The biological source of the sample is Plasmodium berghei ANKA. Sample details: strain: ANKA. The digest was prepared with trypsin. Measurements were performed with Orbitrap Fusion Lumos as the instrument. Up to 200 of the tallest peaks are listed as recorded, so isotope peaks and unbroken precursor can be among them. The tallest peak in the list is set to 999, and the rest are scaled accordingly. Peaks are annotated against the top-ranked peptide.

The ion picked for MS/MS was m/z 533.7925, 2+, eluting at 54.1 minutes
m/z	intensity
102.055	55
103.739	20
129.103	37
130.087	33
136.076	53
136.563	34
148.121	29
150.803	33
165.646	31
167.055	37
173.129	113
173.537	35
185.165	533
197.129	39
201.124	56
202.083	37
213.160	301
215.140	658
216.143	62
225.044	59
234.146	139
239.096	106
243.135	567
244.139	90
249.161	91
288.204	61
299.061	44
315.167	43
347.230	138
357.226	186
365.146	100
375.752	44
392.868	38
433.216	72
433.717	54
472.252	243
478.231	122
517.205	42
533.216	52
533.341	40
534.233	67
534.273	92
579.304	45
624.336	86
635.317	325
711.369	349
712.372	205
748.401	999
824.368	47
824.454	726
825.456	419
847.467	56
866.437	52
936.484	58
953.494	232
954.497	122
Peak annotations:
y2 +SK	234.146
y3 +L	347.230
y5 +NY	624.336
y6 +S	711.369
y7 +I	824.454
y8 +E	953.494
b2 +LE	243.135
y1-18	129.103
y1-17	130.087
a2	215.140
internal-IS-28	173.129
internal-IS	201.124
internal-SN	202.083
internal-ISN	315.167
internal-SNY	365.146
internal-ISNY	478.231
imm. E	102.055
imm. Y	136.076
a2 iso1	216.143
b2 iso1	244.139
y6 iso1	712.372
y7 iso1	825.456
y8 iso1	954.497
Call: LEISNYLSK - very high, 99%
Matched intensity: 53%; From protein: Nucleoporin NUP221 (PBANKA_0416300, A0A509AG40); Residues: 1144-1152; Taxon: Plasmodium berghei; Observed mass: 1065.570 Da